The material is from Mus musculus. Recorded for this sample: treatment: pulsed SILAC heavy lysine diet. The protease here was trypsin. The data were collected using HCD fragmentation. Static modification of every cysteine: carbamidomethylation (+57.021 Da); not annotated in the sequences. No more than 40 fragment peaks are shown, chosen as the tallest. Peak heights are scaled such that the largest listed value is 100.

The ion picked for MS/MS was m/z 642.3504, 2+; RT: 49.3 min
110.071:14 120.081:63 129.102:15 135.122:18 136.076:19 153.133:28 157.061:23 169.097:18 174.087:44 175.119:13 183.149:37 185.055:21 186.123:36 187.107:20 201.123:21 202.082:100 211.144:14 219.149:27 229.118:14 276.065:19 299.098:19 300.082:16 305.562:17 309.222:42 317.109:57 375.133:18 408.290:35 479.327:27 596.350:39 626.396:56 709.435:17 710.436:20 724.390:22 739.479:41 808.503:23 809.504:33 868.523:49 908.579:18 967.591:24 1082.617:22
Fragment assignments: 153.13: y1 +K(+6) | 309.22: y3 +GV | 408.29: y4 +V | 479.33: y5 +A | 626.40: y6 +F | 739.48: y7 +I | 868.52: y8 +E | 967.59: y9 +V | 1082.62: y10 +D | 202.08: b2 +NS | 317.11: b3 +D | 135.12: y1-H2O | 185.06: b2-NH3 | 299.10: b3-H2O | 300.08: b3-NH3 | 174.09: a2 | 201.12: int. VE-CO | 229.12: int. VE | 120.08: imm F
Proposed sequence: NSDVEIFAVGVK(+6) - 0.99
Monoisotopic mass: 1282.6864 Da
Precursor error: -0.2 ppm
Matched intensity: 60%
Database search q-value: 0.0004
Protein: Collagen alpha-1(XII) chain (Col12a1, Q60847)
Residues: 566-577
Taxon: Mus musculus
Precursor neutral mass: 1282.686 Da
Residues the ladder does not order: N1-S2, G10-V11